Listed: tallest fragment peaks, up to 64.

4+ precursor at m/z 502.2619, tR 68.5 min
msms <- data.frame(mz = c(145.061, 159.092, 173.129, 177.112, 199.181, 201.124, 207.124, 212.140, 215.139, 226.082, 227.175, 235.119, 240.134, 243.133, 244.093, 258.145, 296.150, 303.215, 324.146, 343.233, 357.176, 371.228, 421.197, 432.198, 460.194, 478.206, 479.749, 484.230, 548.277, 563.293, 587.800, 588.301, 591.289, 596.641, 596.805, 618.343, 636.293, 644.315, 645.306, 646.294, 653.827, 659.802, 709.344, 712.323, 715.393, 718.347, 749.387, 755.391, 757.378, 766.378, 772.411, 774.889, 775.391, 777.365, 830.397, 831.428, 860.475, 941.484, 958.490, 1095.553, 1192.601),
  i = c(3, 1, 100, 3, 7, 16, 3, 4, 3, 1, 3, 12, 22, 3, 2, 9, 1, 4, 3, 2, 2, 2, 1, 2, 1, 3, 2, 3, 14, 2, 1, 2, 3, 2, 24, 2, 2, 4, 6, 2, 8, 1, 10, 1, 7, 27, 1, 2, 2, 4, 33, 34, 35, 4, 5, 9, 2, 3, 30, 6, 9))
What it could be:
  SIGSLLENPHWGPWERK (0.99)
Mass error: +0.7 ppm
Matched intensity: 90%
Bonds covered: 12 of 16
Protein match: Transcription factor 20 (TCF20, Q9UGU0)
Residues the ladder does not order: S1-I2, P13-E15, R16-K17
Fragment annotation:
  145.061 int. GS
  159.092 imm(W)
  173.129 a2
  199.181 int. LL-CO
  201.124 b2
  207.124 int. PH-CO
  215.139 int. LE-CO
  226.082 int. EN-H2O
  227.175 int. LL
  235.119 int. PH
  240.134 b3-H2O
  243.133 int. LE
  244.093 int. EN
  258.145 b3
  296.150 int. HW-CO
  303.215 y2
  324.146 int. HW
  357.176 int. LEN
  371.228 int. IGSL
  421.197 int. PHW
  478.206 int. ENPH
  479.749 y7^2
  548.277 y8^2
  587.800 y9-H2O^2
  596.805 y9^2
  645.306 y10-NH3^2
  653.827 y10^2
  709.344 y11-H2O^2
  715.393 y5
  718.347 y11^2
  755.391 y6-NH3
  766.378 y12-NH3^2
  772.411 y6
  774.889 y12^2
  775.391 y12^2 M+1
  831.428 y13^2
  958.490 y7
  1095.553 y8
  1192.601 y9

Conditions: Source species: Homo sapiens. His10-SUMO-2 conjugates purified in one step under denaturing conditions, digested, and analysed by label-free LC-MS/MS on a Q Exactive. Experimental condition: strain: U2OS; treatment: hydroxyurea; time: 2 h; extract: His10-SUMO-2 conjugate purification (denaturing). Protease for the digest: trypsin. The data were collected using HCD fragmentation.